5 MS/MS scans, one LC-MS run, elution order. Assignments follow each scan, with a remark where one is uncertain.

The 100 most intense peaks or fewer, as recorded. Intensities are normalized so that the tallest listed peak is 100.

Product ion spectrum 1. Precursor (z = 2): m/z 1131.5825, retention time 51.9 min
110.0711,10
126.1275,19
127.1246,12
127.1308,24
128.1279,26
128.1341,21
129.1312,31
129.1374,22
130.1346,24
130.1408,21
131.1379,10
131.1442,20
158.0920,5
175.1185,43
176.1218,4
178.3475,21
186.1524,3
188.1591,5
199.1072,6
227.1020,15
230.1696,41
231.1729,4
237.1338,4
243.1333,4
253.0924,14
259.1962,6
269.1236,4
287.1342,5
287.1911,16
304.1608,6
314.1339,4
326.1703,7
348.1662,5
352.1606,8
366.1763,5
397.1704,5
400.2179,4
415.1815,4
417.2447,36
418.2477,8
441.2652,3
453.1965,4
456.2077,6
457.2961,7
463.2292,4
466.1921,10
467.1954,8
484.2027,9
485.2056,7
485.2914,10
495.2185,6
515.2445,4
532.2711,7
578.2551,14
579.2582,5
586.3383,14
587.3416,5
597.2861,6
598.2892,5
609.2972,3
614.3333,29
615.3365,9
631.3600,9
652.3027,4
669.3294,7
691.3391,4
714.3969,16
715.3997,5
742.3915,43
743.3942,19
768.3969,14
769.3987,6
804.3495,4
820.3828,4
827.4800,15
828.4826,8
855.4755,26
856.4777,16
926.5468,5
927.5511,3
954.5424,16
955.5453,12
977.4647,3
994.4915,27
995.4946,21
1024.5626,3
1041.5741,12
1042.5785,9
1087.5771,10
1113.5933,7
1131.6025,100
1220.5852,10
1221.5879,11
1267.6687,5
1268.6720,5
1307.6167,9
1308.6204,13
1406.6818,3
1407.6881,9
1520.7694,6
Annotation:
- y1 +R, 175.12
- y2 +E, 304.16
- y3 +I, 417.24
- y4 +D, 532.27
- y5 +H, 669.33
- y6 +V, 768.40
- y8 +PE, 994.49
- y10 +PE, 1220.59
- y11 +S, 1307.62
- y12 +V, 1406.68
- b1 +[+229.1629]-G, 287.19
- b3 +PT, 485.29
- b4 +E, 614.33
- b5 +Q, 742.39
- b6 +L, 855.48
- b7 +V, 954.54
- b8 +S, 1041.57
- b10 +PE, 1267.67
- y1-17, 158.09
- y2-17, 287.13
- y3-17, 400.22
- y4-17, 515.24
- y5-17, 652.30
- y8-17, 977.46
- a1, 259.20
- a3, 457.30
- a4, 586.34
- a5, 714.40
- a6, 827.48
- a7, 926.55
- internal-PT, 199.11
- internal-PE, 227.10
- internal-VH, 237.13
- internal-IE, 243.13
- internal-HD, 253.09
- internal-SPE, 314.13
- internal-PEV, 326.17
- internal-EVH-18, 348.17
- internal-VHD, 352.16
- internal-EVH, 366.18
- internal-PEPE, 453.20
- internal-PTEQ, 456.21
- internal-PEVH, 463.23
- internal-HDIE, 495.22
- internal-PEVHD, 578.26
- internal-PEVHDI, 691.34
- imm H, 110.07
- tag ion, 230.17
- reporter ion, 126.13
- reporter ion, 127.12
- reporter ion, 127.13
- reporter ion, 128.13
- reporter ion, 128.13
- reporter ion, 129.13
- reporter ion, 129.14
- reporter ion, 130.13
- reporter ion, 130.14
- reporter ion, 131.14
- reporter ion, 131.14
- y1 M+1, 176.12
- tag ion M+1, 231.17
- y3 M+1, 418.25
- internal-PEVHD M+1, 579.26
- a4 M+1, 587.34
- b4 M+1, 615.34
- a5 M+1, 715.40
- b5 M+1, 743.39
- y6 M+1, 769.40
- a6 M+1, 828.48
- b6 M+1, 856.48
- a7 M+1, 927.55
- b7 M+1, 955.55
- y8 M+1, 995.49
- b8 M+1, 1042.58
- y10 M+1, 1221.59
- b10 M+1, 1268.67
- y11 M+1, 1308.62
- y12 M+1, 1407.69
Putative IDs:
1) [+229.1629]-GPTEQLVSPEPEVHDIER picked at isotope +1	99%
Mods: a TMT 6/10/11-plex tag on the N-terminus
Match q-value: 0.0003
Precursor neutral mass: 2261.150 Da (M+1 peak)

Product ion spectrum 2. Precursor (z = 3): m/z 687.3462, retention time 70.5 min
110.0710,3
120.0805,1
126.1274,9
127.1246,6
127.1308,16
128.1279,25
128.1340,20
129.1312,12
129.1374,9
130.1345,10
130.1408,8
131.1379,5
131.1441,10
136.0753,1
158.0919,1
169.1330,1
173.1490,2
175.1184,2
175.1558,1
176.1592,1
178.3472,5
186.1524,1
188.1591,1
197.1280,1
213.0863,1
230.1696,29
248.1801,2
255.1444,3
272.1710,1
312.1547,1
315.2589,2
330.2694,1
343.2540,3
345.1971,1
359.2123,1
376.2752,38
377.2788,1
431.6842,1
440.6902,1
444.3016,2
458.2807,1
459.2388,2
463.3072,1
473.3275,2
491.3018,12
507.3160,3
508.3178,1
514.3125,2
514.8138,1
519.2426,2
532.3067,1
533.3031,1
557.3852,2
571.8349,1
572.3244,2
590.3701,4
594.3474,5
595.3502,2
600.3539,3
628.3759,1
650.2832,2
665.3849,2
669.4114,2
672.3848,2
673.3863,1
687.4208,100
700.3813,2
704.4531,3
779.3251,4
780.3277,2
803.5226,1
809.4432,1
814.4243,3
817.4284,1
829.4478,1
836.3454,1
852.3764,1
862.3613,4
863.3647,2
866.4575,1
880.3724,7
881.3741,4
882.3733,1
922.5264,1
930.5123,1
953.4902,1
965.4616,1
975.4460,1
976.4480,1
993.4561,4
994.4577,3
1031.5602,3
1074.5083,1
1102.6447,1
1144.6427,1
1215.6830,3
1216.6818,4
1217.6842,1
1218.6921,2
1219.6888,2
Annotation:
- y1 +K[+229.1629], 376.28
- y2 +M, 507.32
- y3 +S, 594.35
- y4 +A, 665.38
- y6 +SN, 866.46
- y7 +S, 953.49
- b1 +[+229.1629]-E, 359.21
- b2 +C[+57.0215], 519.24
- b3 +M, 650.28
- b4 +E, 779.33
- b5 +T, 880.37
- b6 +L, 993.46
- b5-18, 862.36
- b6-18, 975.45
- a5, 852.38
- a6, 965.46
- tag ion, 230.17
- reporter ion, 126.13
- reporter ion, 127.12
- reporter ion, 127.13
- reporter ion, 128.13
- reporter ion, 128.13
- reporter ion, 129.13
- reporter ion, 129.14
- reporter ion, 130.13
- reporter ion, 130.14
- reporter ion, 131.14
- reporter ion, 131.14
- y1 M+1, 377.28
- y2 M+1, 508.32
- y3 M+1, 595.35
- b4 M+1, 780.33
- b5-18 M+1, 863.36
- b5 M+1, 881.37
- b5 M+2, 882.37
- b6-18 M+1, 976.45
- b6 M+1, 994.46
Putative IDs:
1) [+229.1629]-EC[+57.0215]METLLSSNASMK[+229.1629] picked at isotope +1	99%
Mods: a TMT 6/10/11-plex tag on the N-terminus, carbamidomethylation on C2 and a TMT 6/10/11-plex tag on K14
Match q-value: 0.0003
From protein: Golgin subfamily B member 1 (GOLGB1, Q14789)
Precursor neutral mass: 2059.017 Da (M+1 peak)

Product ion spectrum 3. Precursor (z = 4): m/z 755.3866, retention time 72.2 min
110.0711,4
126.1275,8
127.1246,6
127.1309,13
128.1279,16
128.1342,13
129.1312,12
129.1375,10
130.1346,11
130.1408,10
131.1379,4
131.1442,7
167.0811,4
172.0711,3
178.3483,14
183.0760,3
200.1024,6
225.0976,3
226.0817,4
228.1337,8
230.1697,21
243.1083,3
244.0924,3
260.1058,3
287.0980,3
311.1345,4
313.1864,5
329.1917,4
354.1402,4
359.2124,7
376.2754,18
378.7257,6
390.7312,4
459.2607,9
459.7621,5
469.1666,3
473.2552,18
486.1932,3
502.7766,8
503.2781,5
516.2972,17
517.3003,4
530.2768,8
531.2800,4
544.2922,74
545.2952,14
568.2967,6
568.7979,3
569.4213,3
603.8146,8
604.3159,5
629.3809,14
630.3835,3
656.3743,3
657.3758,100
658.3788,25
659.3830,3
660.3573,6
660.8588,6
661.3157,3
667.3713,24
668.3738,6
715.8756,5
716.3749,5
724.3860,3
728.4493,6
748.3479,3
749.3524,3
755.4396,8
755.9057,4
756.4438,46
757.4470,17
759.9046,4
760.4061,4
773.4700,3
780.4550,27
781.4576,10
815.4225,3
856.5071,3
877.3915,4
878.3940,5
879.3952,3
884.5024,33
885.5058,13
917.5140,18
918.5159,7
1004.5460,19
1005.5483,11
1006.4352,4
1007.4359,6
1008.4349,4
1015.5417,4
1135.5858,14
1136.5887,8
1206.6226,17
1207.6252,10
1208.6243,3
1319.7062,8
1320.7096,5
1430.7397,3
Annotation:
- y1 +K[+229.1629], 376.28
- y4 +N[-17.0265]GH, 667.37
- y5 +L, 780.46
- y5^2, 390.73
- y6 +H, 917.51
- y6^2, 459.26
- y7 +S, 1004.55
- y7^2, 502.78
- y8 +M, 1135.59
- y8^2, 568.30
- y9 +A, 1206.62
- y9^2, 603.81
- y10 +L, 1319.71
- y10^2, 660.36
- y11^2 +Q, 724.39
- y12^2 +A, 759.90
- b1 +[+229.1629]-E, 359.21
- b2 +N, 473.26
- b3 +A, 544.29
- b4 +L, 657.38
- b6 +VQ, 884.50
- b7 +M, 1015.54
- y11-17, 1430.74
- y11-17^2, 715.88
- y13-17^2, 815.42
- a3, 516.30
- a4, 629.38
- a6, 856.51
- internal-GN, 172.07
- internal-QA, 200.10
- internal-SH, 225.10
- internal-VQ, 228.13
- internal-NQ, 243.11
- internal-ADG, 244.09
- internal-QM, 260.11
- internal-DGN, 287.10
- internal-AQL, 313.19
- imm H, 110.07
- tag ion, 230.17
- reporter ion, 126.13
- reporter ion, 127.12
- reporter ion, 127.13
- reporter ion, 128.13
- reporter ion, 128.13
- reporter ion, 129.13
- reporter ion, 129.14
- reporter ion, 130.13
- reporter ion, 130.14
- reporter ion, 131.14
- reporter ion, 131.14
- y6^2 M+1, 459.76
- y7^2 M+1, 503.28
- a3 M+1, 517.30
- b3 M+1, 545.30
- y8^2 M+1, 568.80
- y9^2 M+1, 604.32
- a4 M+1, 630.38
- b4 M+1, 658.38
- b4 M+2, 659.38
- y10^2 M+1, 660.86
- y4 M+1, 668.37
- y11-17^2 M+1, 716.37
- y12^2 M+1, 760.41
- y5 M+1, 781.46
- b6 M+1, 885.51
- y6 M+1, 918.52
- y7 M+1, 1005.55
- y8 M+1, 1136.59
- y9 M+1, 1207.63
- y9 M+2, 1208.62
- y10 M+1, 1320.71
Putative IDs:
1) [+229.1629]-ENALVQMADGNQAQLAMSHLN[-17.0265]GHK[+229.1629]	70%
Precursor neutral mass: 3017.517 Da

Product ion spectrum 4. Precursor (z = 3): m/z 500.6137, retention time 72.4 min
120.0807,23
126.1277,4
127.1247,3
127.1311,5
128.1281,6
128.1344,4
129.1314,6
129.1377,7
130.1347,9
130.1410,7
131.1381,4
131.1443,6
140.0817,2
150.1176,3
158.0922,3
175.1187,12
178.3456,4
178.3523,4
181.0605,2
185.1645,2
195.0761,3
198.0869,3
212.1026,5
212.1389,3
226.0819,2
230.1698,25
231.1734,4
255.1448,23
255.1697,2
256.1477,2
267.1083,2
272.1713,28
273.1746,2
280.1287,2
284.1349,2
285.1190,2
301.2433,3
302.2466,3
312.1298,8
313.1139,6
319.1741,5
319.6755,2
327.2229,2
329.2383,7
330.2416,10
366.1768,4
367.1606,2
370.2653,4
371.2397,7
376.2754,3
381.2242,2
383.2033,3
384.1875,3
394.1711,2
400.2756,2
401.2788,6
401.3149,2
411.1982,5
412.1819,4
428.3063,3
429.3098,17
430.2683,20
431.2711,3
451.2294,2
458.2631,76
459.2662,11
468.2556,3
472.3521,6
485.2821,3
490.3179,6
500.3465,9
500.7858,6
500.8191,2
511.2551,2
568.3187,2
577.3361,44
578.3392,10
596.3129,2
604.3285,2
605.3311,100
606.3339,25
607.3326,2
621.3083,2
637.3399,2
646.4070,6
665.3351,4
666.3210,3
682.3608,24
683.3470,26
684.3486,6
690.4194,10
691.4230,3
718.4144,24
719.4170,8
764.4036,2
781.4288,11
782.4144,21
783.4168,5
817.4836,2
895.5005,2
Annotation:
- y1 +R, 175.12
- y2 +P, 272.17
- y3 +V, 371.24
- y4 +N, 485.28
- y6 +N[-17.0265]T, 683.35
- y7 +V, 782.41
- y8 +I, 895.50
- b1 +[+229.1629]-P, 327.22
- b2 +M, 458.26
- b3 +F, 605.33
- b4 +I, 718.41
- b5 +V, 817.48
- y1-17, 158.09
- y2-17, 255.14
- y4-17, 468.26
- y5-18, 568.32
- y6-18, 665.34
- y6-17, 666.32
- y7-18, 764.40
- a2, 430.27
- a3, 577.34
- a4, 690.42
- internal-N[-17.0265]TN, 313.11
- internal-VN[-17.0265]TN, 412.18
- imm F, 120.08
- tag ion, 230.17
- reporter ion, 126.13
- reporter ion, 127.12
- reporter ion, 127.13
- reporter ion, 128.13
- reporter ion, 128.13
- reporter ion, 129.13
- reporter ion, 129.14
- reporter ion, 130.13
- reporter ion, 130.14
- reporter ion, 131.14
- reporter ion, 131.14
- tag ion M+1, 231.17
- y2-17 M+1, 256.15
- y2 M+1, 273.17
- a2 M+1, 431.27
- b2 M+1, 459.27
- a3 M+1, 578.34
- b3 M+1, 606.33
- b3 M+2, 607.33
- y6 M+1, 684.35
- a4 M+1, 691.42
- b4 M+1, 719.42
- y7 M+1, 783.42
Putative IDs:
1) [+229.1629]-PMFIVN[-17.0265]TNVPR	55%
2) [+229.1629]-PMFIVNTN[-17.0265]VPR	15%
Precursor neutral mass: 1498.819 Da

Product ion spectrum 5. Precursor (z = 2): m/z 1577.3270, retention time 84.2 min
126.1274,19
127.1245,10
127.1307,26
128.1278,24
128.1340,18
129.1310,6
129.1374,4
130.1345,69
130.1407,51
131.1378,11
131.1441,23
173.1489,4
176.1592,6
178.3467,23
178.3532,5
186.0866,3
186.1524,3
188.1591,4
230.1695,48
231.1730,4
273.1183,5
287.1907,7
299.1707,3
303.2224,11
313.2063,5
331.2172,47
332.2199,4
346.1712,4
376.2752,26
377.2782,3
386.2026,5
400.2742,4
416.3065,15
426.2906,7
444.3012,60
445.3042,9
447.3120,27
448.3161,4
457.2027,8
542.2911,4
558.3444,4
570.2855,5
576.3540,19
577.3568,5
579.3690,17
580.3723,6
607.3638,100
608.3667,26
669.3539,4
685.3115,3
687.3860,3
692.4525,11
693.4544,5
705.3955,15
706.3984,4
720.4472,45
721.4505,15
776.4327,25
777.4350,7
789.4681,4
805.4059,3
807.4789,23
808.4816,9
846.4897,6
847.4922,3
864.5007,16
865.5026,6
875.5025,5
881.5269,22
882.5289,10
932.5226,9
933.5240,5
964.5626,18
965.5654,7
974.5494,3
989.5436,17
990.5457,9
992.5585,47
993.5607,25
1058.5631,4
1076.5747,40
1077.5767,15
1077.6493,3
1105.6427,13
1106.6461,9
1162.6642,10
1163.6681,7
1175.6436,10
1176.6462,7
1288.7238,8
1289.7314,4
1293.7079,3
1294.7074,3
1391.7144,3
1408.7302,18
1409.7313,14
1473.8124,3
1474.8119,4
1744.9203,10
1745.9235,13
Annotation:
- y1 +K[+229.1629], 376.28
- y2 +A, 447.31
- y3 +E, 576.35
- y4 +E, 705.40
- y5 +A, 776.43
- y6 +V, 875.50
- y7 +G, 932.52
- y8 +G, 989.54
- y9 +S, 1076.57
- y10 +V, 1175.64
- y11 +L, 1288.72
- y13 +GQ, 1473.81
- y16 +PSS, 1744.92
- b1 +[+229.1629]-T, 331.22
- b2 +I, 444.30
- b3 +Y, 607.36
- b4 +I, 720.45
- b5 +S, 807.48
- b6 +G, 864.50
- b7 +Q, 992.56
- b8 +I, 1105.64
- b9 +G, 1162.66
- b10 +M, 1293.71
- b11 +D, 1408.73
- y3-18, 558.34
- y4-18, 687.39
- y9-18, 1058.56
- b2-18, 426.29
- b5-18, 789.47
- b6-18, 846.49
- b7-18, 974.55
- b11-17, 1391.71
- a1, 303.22
- a2, 416.31
- a3, 579.37
- a4, 692.45
- a7, 964.56
- a8, 1077.65
- internal-GQ, 186.09
- internal-SGQ, 273.12
- internal-GQI, 299.17
- internal-ISGQ, 386.20
- internal-PSSGQ, 457.20
- internal-PSSGQL, 570.29
- tag ion, 230.17
- reporter ion, 126.13
- reporter ion, 127.12
- reporter ion, 127.13
- reporter ion, 128.13
- reporter ion, 128.13
- reporter ion, 129.13
- reporter ion, 129.14
- reporter ion, 130.13
- reporter ion, 130.14
- reporter ion, 131.14
- reporter ion, 131.14
- tag ion M+1, 231.17
- b1 M+1, 332.22
- y1 M+1, 377.28
- b2 M+1, 445.30
- y2 M+1, 448.32
- y3 M+1, 577.36
- a3 M+1, 580.37
- b3 M+1, 608.37
- a4 M+1, 693.45
- y4 M+1, 706.40
- b4 M+1, 721.45
- y5 M+1, 777.44
- b5 M+1, 808.48
- b6-18 M+1, 847.49
- b6 M+1, 865.50
- y7 M+1, 933.52
- a7 M+1, 965.57
- y8 M+1, 990.55
- b7 M+1, 993.56
- y9 M+1, 1077.58
- b8 M+1, 1106.65
- b9 M+1, 1163.67
- y10 M+1, 1176.65
- y11 M+1, 1289.73
- b10 M+1, 1294.71
- b11 M+1, 1409.73
- y13 M+1, 1474.81
- y16 M+1, 1745.92
Putative IDs:
1) [+229.1629]-TIYISGQIGMDPSSGQLVSGGVAEEAK[+229.1629] picked at isotope +1	99%
Mods: a TMT 6/10/11-plex tag on the N-terminus and a TMT 6/10/11-plex tag on K27
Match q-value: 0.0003
From protein: 2-iminobutanoate/2-iminopropanoate deaminase (RIDA, P52758)
Precursor neutral mass: 3152.639 Da (M+1 peak)

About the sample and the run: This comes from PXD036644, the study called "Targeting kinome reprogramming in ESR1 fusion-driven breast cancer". Species listed for the study: Homo sapiens and Mus musculus. The study profiles proteome, phosphoproteome and enriched kinome of estrogen receptor-positive breast cancer patient-derived xenograft tumors, including ESR1 fusion-driven models, to find kinase reprogramming that could be targeted. Tumors were compared in multiplexed TMT experiments with deep fractionation and by targeted kinobead assays. Sample details: material: patient-derived xenograft tumor; clinical group: ER-positive breast cancer; fraction: 05. Digest: trypsin. Mass spectrometer: LTQ Orbitrap. Fragmentation method: HCD.